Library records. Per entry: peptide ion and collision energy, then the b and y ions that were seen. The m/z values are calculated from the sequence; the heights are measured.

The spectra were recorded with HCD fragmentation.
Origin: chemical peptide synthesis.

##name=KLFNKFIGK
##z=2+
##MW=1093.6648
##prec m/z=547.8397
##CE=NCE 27
peak;M/Z;Abund;annotation
1;147.1128;15;y1
2;204.1343;48;y2
3;242.1863;16;b2
4;317.2183;14;y3
5;389.2547;7;b3
6;389.7342;1;b6^2+
7;427.2502;8;y7^2+
8;446.2762;5;b7^2+
9;464.2867;15;y4
10;474.7869;2;b8^2+
11;483.7922;33;y8^2+
12;503.2976;7;b4
13;592.3817;8;y5
14;631.3926;11;b5
15;706.4246;22;y6
16;778.4610;10;b6
17;853.4930;100;y7
18;891.5451;31;b7
19;948.5665;16;b8
20;966.5771;75;y8

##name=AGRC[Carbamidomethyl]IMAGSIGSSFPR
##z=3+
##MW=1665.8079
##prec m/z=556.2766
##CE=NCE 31
peak;M/Z;Abund;annotation
1;175.1190;5;y1
2;272.1717;7;y2
3;345.1647;2;b6^2+
4;380.6833;2;b7^2+
5;382.2085;1;y7^2+
6;409.1940;2;b8^2+
7;419.2401;5;y3
8;445.1976;1;b4
9;452.7100;4;b9^2+
10;506.2722;11;y4
11;558.2817;7;b5
12;593.3042;19;y5
13;650.3256;100;y6
14;689.3221;12;b6
15;760.3593;8;b7
16;763.4097;9;y7
17;817.3807;7;b8
18;850.4418;4;y8
19;904.4128;20;b9
20;907.4632;8;y9
21;978.5003;4;y10
22;1017.4968;1;b10

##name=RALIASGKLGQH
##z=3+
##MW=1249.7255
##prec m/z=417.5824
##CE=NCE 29
peak;M/Z;Abund;annotation
1;156.0768;100;y1
2;227.6241;2;y4^2+
3;228.1455;4;b2
4;263.1790;3;b5^2+
5;284.1353;4;y2
6;291.6715;7;y5^2+
7;306.6950;2;b6^2+
8;320.1823;11;y6^2+
9;341.1568;33;y3
10;341.2296;60;b3
11;363.6983;22;y7^2+
12;399.2169;9;y8^2+
13;454.2408;54;y4
14;454.3136;79;b4
15;455.7953;14;b9^2+
16;484.3060;8;b10^2+
17;525.3508;52;b5
18;548.3353;11;b11^2+
19;582.3358;8;y5
20;612.3828;22;b6
21;639.3573;19;y6
22;669.4042;34;b7
23;726.3893;23;y7

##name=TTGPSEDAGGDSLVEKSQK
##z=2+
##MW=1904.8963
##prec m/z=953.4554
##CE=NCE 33
peak;M/Z;Abund;annotation
1;147.1128;4;y1
2;362.2034;33;y3
3;490.2984;36;y4
4;619.3409;43;y5
5;688.2784;7;b7
6;718.4094;8;y6
7;775.3707;4;y15^2+
8;823.8970;43;y16^2+
9;852.4078;100;y17^2+
10;902.9316;8;y18^2+
11;918.5255;32;y8
12;1033.5524;6;y9
13;1090.5739;14;y10
14;1147.5953;57;y11
15;1218.6324;34;y12
16;1333.6594;40;y13

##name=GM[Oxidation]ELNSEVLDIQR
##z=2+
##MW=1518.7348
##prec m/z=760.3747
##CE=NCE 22
peak;M/Z;Abund;annotation
1;175.1190;19;y1
2;205.0641;23;b2
3;303.1775;34;y2
4;334.1067;48;b3
5;416.2616;22;y3
6;447.1908;41;b4
7;531.2885;58;y4
8;561.2337;20;b5
9;644.3726;63;y5
10;648.2657;11;b6
11;658.3463;12;y11^2+
12;731.8640;4;y12^2+
13;743.4410;37;y6
14;777.3083;8;b7
15;872.4836;32;y7
16;876.3768;17;b8
17;959.5156;61;y8
18;989.4608;21;b9
19;1073.5586;100;y9
20;1104.4878;13;b10
21;1186.6426;31;y10
22;1217.5718;10;b11
23;1315.6852;28;y11
24;1345.6304;10;b12

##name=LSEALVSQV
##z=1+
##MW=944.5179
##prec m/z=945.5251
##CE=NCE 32
peak;M/Z;Abund;annotation
1;201.1234;12;b2
2;246.1448;7;y2
3;330.1660;16;b3
4;333.1768;12;y3
5;401.2031;100;b4
6;432.2453;4;y4
7;514.2871;33;b5
8;545.3293;2;y5
9;613.3555;9;b6
10;700.3876;3;b7

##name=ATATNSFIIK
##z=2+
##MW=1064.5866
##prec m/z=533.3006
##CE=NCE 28
peak;M/Z;Abund;annotation
1;147.1128;16;y1
2;173.0921;54;b2
3;244.1292;1;b3
4;260.1969;15;y2
5;345.1768;3;b4
6;373.2809;7;y3
7;411.7396;5;y7^2+
8;447.2582;5;y8^2+
9;497.7820;5;y9^2+
10;520.3494;6;y4
11;546.2518;1;b6
12;607.3813;15;y5
13;721.4243;40;y6
14;822.4720;68;y7
15;893.5091;100;y8
16;994.5568;5;y9

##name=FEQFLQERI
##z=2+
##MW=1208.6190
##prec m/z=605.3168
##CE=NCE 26
peak;M/Z;Abund;annotation
1;277.1183;58;b2
2;288.2030;14;y2
3;329.6978;2;y5^2+
4;403.2320;2;y6^2+
5;405.1768;47;b3
6;417.2456;27;y3
7;467.2613;23;y7^2+
8;531.7825;5;y8^2+
9;539.7695;10;b8^2+
10;545.3042;66;y4
11;552.2453;14;b4
12;658.3882;69;y5
13;665.3293;7;b5
14;793.3879;3;b6
15;805.4567;99;y6
16;922.4305;2;b7
17;933.5153;100;y7
18;1062.5579;13;y8